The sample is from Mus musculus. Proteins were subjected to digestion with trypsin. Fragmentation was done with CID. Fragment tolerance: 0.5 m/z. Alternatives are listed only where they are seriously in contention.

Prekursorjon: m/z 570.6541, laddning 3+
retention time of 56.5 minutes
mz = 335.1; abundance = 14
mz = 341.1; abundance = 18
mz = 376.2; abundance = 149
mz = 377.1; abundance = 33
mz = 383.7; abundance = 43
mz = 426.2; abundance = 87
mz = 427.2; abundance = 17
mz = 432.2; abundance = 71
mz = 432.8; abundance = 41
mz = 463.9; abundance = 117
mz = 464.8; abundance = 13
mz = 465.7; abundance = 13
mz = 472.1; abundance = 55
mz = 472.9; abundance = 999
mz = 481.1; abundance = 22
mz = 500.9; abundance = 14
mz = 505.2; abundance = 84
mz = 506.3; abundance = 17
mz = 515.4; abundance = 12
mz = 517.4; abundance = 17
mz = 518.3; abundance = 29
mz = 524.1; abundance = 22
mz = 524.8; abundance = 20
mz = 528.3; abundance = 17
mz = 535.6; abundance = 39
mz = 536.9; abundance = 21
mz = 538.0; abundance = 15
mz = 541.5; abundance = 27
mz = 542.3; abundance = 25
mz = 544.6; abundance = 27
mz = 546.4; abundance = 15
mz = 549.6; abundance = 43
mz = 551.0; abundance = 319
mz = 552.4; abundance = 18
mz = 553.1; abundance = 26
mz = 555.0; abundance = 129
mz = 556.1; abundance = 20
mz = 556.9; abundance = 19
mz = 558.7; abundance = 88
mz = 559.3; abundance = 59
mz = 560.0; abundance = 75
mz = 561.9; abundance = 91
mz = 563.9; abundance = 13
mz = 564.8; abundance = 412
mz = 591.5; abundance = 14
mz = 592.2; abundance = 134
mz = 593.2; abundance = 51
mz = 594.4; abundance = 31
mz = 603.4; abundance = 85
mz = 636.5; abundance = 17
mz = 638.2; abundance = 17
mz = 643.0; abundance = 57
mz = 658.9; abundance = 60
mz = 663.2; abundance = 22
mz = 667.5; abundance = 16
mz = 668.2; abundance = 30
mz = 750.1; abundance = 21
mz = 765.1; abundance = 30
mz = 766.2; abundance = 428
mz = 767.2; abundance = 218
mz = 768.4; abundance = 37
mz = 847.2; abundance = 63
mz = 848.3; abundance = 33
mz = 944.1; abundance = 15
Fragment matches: y1 +K[+229.1629] at 376.2; y2 +E at 505.2; y3 +S at 592.2; y7(2+) at 472.9; y10(2+) +PDQ at 643.0; b2 +[+229.1629]-PV at 426.2; b5 +PDQ at 766.2; b6(2+) +P at 432.2; b10(2+) at 603.4; y7-H2O(2+) at 463.9; b9-H2O(2+) at 551.0; p-H2O(3+) at 564.8; y1 M+1 at 377.1; b2 M+1 at 427.2; y2 M+1 at 506.3; y3 M+1 at 593.2; b5 M+1 at 767.2
Peptide candidates: {"[+229.1629]-PVPDQPPSASEK[+229.1629]": "almost certain"}
Monoisotopic mass: 1708.9401 Da | Backbone bonds with an ion: 6 of 11 | From protein: Catenin delta-2 (Ctnnd2, O35927) | Position in protein: 16-27 | Neutral mass: 1708.940 Da | Termini: one end was not made by the enzyme | Residues the ladder does not order: P1-V2, P3-Q5, P7-A9